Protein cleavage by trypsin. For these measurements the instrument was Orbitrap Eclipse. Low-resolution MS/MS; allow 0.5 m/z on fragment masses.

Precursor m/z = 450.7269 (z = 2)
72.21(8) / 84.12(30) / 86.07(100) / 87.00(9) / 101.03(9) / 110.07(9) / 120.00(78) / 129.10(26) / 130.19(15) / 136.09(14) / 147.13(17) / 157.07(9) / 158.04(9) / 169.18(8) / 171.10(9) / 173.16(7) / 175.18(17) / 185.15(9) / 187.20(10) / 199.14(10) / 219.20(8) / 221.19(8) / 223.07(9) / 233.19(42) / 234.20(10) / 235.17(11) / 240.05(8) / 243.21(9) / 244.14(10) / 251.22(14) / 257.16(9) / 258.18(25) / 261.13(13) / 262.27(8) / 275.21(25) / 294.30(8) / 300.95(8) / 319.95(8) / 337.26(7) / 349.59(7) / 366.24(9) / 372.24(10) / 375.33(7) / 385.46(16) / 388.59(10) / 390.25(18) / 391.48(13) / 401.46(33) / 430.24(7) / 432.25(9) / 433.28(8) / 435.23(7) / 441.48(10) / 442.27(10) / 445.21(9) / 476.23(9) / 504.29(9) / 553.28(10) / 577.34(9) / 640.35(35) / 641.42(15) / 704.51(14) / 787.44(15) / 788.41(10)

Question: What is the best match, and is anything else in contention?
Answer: LFSYDQK (confidence 99%)

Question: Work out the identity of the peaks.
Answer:
120.00  imm F
129.10  y1-H2O
136.09  imm Y
147.13  y1
233.19  a2
243.21  b2-H2O
257.16  y2-H2O
258.18  y2-NH3
261.13  b2
275.21  y2
372.24  y3-H2O
390.25  y3
553.28  y4
640.35  y5
641.42  y5 M+1
787.44  y6

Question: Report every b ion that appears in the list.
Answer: b2.

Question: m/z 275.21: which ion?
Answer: What appears at m/z 275.21 is y2, namely the last 2 residues (QK), charge 1+.